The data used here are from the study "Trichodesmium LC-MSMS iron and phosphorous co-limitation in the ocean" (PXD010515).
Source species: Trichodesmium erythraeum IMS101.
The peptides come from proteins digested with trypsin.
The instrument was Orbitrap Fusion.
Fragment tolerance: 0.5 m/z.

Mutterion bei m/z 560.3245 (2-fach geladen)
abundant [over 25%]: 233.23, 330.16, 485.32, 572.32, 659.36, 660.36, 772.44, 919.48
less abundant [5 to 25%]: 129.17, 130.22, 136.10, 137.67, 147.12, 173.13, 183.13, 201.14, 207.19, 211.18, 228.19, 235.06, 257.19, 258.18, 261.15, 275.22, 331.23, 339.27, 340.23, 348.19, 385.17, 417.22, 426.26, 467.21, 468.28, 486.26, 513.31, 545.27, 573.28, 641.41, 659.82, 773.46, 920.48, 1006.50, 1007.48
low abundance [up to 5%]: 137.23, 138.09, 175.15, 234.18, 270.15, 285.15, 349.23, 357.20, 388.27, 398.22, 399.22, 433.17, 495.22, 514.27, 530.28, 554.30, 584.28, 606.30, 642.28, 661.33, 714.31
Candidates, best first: {"LSFISSPLQK": "99%"}
Chemical formula: C52H86N12O15 | Calculated monoisotopic mass: 1118.6336 Da | Precursor mass error: +0.8 ppm | Backbone bonds with an ion: 9 of 9 | Observed mass: 1118.634 Da
Explained peaks:
- 129.17: y(1)-H2O
- 147.12: y(1)
- 173.13: a(2)
- 183.13: b(2)-H2O
- 201.14: b(2)
- 257.19: y(2)-H2O
- 258.18: y(2)-NH3
- 275.22: y(2)
- 330.16: b(3)-H2O or y(6)++
- 348.19: b(3)
- 388.27: y(3)
- 467.21: y(4)-H2O
- 468.28: y(4)-NH3
- 485.32: y(4)
- 486.26: y(4) iso1
- 530.28: b(5)-H2O
- 554.30: y(5)-H2O
- 572.32: y(5)
- 573.28: y(5) iso1
- 641.41: y(6)-H2O
- 659.36: y(6)
- 714.31: b(7)-H2O
- 772.44: y(7)
- 773.46: y(7) iso1
- 919.48: y(8)
- 920.48: y(8) iso1
- 1006.50: y(9)
- 1007.48: y(9) iso1